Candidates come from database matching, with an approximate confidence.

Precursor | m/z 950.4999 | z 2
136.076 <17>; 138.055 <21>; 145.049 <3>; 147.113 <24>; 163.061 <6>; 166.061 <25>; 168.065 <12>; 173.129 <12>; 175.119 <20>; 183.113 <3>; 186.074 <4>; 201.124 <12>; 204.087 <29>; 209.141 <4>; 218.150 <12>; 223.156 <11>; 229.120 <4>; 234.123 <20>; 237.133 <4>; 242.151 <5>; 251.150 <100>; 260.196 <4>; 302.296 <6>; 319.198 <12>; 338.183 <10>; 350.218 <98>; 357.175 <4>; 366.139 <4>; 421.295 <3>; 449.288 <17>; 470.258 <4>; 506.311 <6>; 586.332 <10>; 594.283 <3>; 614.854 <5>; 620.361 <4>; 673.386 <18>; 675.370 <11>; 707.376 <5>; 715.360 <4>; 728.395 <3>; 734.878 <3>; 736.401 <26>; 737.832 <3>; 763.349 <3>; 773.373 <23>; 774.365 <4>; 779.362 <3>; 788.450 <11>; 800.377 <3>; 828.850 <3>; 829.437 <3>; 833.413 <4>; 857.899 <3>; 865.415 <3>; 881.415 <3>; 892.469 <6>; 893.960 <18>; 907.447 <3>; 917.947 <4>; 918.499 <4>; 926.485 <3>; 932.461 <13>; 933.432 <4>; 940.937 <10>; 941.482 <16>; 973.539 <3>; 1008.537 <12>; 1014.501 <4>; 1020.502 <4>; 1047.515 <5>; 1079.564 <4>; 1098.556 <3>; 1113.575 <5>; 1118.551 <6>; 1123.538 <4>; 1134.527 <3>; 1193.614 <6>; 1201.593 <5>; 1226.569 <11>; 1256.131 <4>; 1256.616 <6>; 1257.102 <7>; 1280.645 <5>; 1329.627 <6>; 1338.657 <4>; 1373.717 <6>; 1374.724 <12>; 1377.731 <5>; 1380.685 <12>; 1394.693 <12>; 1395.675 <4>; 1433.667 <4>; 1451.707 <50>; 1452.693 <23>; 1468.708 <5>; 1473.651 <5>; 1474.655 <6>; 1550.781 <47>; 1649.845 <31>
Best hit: IHVVGGGSNAGYLNELTAK
Estimated confidence: 99%
Mods: none
Formula: C83H134N24O27
Precursor error: +0.1 ppm
Share of listed intensity explained: 54%
Backbone bonds with an ion: 15 of 18
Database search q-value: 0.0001
Observed mass: 1898.985 Da
Fragment annotation: {"147.11": "y1", "218.15": "y2", "319.20": "y3", "675.37": "y6", "788.45": "y7", "1008.54": "y9", "1079.56": "y10", "1193.61": "y11", "1280.65": "y12", "1394.69": "y14", "1451.71": "y15", "1550.78": "y16", "1649.85": "y17", "893.96": "y18^2", "251.15": "b2", "350.22": "b3", "449.29": "b4", "506.31": "b5", "707.38": "b8", "892.47": "b10", "1468.71": "b15", "201.12": "y2-NH3", "932.46": "b11-NH3", "833.41": "b17-NH3^2", "223.16": "a2", "421.30": "a4", "941.48": "p-H2O^2", "209.14": "HV-CO internal", "237.13": "HV internal", "357.18": "LNE internal", "470.26": "LNEL internal", "136.08": "imm Y"}

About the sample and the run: Digestion enzyme: trypsin.